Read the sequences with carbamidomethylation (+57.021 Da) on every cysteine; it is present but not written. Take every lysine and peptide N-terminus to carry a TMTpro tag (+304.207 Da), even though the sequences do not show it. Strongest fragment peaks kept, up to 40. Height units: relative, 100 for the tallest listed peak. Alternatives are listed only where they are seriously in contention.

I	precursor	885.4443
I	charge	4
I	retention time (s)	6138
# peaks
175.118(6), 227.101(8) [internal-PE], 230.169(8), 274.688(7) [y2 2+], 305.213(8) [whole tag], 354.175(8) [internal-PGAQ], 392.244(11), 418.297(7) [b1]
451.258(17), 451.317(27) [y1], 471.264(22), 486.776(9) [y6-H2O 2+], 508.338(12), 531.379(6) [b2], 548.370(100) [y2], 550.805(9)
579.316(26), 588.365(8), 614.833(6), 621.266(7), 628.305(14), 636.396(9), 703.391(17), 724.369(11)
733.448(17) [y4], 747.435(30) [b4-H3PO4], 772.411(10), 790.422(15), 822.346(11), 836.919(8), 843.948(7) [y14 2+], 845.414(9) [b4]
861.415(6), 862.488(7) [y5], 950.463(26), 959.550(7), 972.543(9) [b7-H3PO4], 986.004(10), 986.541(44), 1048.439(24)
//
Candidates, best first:
1. LLS[Phospho]M[Oxidation]PGAQGAATAGPEPSPATTAAQEGQPK (0.90)
PTMs: phosphorylation on S3 and oxidation on M4 | Precursor mass error: -5.4 ppm | Intensity explained: 43% | Bond coverage: 8 of 29

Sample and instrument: Recorded for this sample: fraction: 1. Protease: trypsin. Fragmentation type: HCD.